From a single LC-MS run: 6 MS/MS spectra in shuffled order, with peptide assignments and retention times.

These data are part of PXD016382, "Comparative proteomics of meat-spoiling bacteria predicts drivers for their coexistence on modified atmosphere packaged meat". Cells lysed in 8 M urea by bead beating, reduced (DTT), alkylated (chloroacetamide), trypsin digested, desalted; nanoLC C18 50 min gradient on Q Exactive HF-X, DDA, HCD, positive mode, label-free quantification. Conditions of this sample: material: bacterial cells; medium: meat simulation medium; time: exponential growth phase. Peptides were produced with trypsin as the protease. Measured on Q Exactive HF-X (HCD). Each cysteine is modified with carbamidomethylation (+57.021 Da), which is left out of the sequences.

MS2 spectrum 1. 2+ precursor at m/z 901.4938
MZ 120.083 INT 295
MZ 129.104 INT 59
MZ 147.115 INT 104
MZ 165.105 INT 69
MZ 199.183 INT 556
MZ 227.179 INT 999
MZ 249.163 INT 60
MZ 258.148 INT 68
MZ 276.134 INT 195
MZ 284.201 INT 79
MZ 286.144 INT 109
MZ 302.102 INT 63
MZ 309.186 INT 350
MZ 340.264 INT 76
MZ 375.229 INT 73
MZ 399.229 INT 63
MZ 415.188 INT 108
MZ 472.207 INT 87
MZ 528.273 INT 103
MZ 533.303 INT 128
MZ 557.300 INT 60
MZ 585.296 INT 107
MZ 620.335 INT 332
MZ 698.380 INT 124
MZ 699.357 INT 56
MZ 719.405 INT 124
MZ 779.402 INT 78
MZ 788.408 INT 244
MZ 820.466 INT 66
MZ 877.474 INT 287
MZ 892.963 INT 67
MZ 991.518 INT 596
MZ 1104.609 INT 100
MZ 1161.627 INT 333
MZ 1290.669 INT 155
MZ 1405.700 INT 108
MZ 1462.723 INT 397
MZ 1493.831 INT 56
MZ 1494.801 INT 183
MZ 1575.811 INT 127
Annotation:
147.12,y1
375.23,y3
533.30,y5
620.34,y6
719.41,y7
877.47,y9
991.52,y10
1104.61,y11
1161.63,y12
1290.67,y13
1405.70,y14
1462.72,y15
1575.81,y16
788.41,y16^2
227.18,b2
340.26,b3
698.38,b7
129.10,y1-H2O
258.15,y2-H2O
779.40,y16-H2O^2
199.18,a2
284.20,LIG internal
286.14,IGD internal
302.10,GDE internal
399.23,LIGD internal
415.19,IGDE internal
Shortlist: {"ILIGDEGINGTVSGTVEK": 0.99}
Eluted at 48.3 min

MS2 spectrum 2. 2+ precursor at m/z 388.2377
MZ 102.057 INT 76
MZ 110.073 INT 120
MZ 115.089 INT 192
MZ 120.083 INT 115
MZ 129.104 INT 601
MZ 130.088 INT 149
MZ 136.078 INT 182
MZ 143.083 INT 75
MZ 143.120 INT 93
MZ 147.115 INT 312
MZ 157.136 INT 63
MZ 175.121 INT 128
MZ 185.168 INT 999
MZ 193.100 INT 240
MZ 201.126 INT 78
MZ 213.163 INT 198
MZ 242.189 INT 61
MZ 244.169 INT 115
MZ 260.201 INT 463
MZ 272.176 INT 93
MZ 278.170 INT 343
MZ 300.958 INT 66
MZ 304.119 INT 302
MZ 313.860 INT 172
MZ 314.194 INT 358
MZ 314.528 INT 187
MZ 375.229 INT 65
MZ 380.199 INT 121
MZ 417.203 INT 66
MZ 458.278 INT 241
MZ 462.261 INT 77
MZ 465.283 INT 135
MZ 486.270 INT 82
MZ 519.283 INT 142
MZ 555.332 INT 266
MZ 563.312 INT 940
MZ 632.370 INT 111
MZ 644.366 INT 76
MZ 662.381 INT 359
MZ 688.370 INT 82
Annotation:
147.12,y1
260.20,y2
375.23,y3
462.26,y4
563.31,y5
662.38,y6
213.16,b2
129.10,y1-H2O
130.09,y1-NH3
242.19,y2-H2O
644.37,y6-H2O
185.17,a2
201.13,VT internal
304.12,TSD internal
417.20,TSDI internal
Shortlist: {"IVTSDIK": 0.99}
Eluted at 30.3 min

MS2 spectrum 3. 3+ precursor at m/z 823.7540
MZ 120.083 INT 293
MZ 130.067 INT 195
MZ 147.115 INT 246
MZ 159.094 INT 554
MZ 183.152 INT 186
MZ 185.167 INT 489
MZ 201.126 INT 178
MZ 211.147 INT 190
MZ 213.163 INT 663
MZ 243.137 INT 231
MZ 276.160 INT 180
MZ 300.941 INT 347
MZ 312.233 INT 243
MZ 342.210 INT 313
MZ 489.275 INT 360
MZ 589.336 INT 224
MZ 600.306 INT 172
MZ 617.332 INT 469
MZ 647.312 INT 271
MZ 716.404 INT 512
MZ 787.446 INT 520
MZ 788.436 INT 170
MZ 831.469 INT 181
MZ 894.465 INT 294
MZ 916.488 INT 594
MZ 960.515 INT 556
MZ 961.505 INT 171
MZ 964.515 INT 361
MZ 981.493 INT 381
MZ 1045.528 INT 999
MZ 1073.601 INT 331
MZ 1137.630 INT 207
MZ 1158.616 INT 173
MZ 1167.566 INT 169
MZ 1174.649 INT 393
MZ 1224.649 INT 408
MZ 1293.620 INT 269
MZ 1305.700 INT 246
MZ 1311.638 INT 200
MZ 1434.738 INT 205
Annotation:
147.12,y1
276.16,y2
489.28,y4
617.33,y5
716.40,y6
787.45,y7
916.49,y8
1045.53,y9
1158.62,y10
894.47,b8
981.49,b9
1167.57,b10
1311.64,b12
600.31,y5-NH3
1293.62,b12-H2O
647.31,b12-H2O^2
185.17,VL-CO internal
201.13,LS internal
213.16,VL internal
243.14,IE internal
342.21,EVL internal
159.09,immonium W
Shortlist: {"MGEVLHNLSWGSIEEAVQNVEK": 0.99}
Eluted at 61.3 min

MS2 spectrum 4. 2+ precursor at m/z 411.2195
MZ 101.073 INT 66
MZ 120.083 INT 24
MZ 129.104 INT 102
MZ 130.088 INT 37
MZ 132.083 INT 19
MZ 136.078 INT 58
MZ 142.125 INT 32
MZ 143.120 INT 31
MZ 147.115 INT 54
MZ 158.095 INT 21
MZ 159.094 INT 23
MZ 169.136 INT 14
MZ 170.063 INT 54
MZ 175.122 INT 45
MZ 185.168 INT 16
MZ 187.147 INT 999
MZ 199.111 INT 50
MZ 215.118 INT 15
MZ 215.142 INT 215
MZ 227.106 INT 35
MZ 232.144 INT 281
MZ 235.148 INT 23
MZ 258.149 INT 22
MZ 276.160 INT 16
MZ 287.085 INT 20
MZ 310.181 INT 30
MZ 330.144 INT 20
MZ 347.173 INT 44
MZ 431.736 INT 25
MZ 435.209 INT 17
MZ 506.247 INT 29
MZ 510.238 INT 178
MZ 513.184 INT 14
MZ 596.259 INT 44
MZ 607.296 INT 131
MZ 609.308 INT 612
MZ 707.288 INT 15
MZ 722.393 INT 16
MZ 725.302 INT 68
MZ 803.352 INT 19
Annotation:
175.12,y1
435.21,y3
506.25,y4
607.30,y5
215.14,b2
158.10,y1-NH3
187.15,a2
Shortlist: {"TLTAMER": 0.98}
Eluted at 31.0 min

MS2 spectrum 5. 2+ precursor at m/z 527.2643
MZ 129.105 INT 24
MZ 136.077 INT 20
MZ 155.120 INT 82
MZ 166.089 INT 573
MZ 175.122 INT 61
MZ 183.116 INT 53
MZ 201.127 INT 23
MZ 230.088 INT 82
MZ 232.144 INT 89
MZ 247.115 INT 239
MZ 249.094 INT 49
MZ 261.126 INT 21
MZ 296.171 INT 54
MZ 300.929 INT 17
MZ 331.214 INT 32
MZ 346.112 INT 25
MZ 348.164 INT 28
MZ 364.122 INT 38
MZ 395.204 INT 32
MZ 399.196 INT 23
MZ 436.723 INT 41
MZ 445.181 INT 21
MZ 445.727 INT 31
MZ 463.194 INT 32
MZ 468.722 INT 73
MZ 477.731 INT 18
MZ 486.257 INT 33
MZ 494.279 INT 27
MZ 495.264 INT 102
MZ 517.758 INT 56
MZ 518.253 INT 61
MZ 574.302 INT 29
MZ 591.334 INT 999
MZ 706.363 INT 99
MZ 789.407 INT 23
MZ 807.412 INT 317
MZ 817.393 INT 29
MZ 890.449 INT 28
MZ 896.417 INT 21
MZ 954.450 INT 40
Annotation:
175.12,y1
232.14,y2
331.21,y3
494.28,y4
591.33,y5
296.17,y5^2
706.36,y6
807.41,y7
954.45,y8
477.73,y8^2
247.12,b2
348.16,b3
463.19,b4
574.30,y5-NH3
789.41,y7-H2O
395.20,y7-H2O^2
890.45,y8-CH4SO
445.73,y8-CH4SO^2
468.72,y8-H2O^2
183.12,b2-CH4SO
399.20,b4-CH4SO
445.18,b4-H2O
495.26,precursor-CH4SO^2
518.25,precursor-H2O^2
249.09,M[Oxidation]T internal
261.13,PY internal
346.11,M[Oxidation]TD-H2O internal
364.12,M[Oxidation]TD internal
136.08,immonium Y
Shortlist: {"VM[Oxidation]TDPYVGR": 0.99}
Eluted at 30.7 min

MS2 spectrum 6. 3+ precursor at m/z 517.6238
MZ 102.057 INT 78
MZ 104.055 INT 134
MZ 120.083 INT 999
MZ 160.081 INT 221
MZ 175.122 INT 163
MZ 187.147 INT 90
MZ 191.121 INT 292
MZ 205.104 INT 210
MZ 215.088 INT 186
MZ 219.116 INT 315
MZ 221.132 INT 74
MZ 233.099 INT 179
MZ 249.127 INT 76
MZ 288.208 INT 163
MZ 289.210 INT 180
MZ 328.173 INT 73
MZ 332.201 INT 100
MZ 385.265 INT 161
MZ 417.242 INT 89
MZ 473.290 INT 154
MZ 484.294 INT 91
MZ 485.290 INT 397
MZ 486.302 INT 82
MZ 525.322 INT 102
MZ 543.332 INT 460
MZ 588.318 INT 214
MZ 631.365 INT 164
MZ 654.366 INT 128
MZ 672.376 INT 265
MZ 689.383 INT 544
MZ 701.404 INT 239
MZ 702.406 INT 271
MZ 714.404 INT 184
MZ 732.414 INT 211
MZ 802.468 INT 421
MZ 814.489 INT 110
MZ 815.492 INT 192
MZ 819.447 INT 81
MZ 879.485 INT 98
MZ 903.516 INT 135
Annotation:
175.12,y1
288.21,y2
385.27,y3
543.33,y5
672.38,y6
819.45,y7
484.29,b4
631.37,b5
732.41,b6
879.49,b7
525.32,y5-H2O
654.37,y6-H2O
714.40,b6-H2O
102.06,immonium E
120.08,immonium F
Shortlist: {"IRDVFTFEGTPIR": 0.99}
Probable co-eluting peptide: AFILDGIQR (2+, m/z 516.80): b2 219.12, b3 332.20, y4 473.29, y5 588.32, y6 701.40, y7 814.49
Eluted at 50.8 min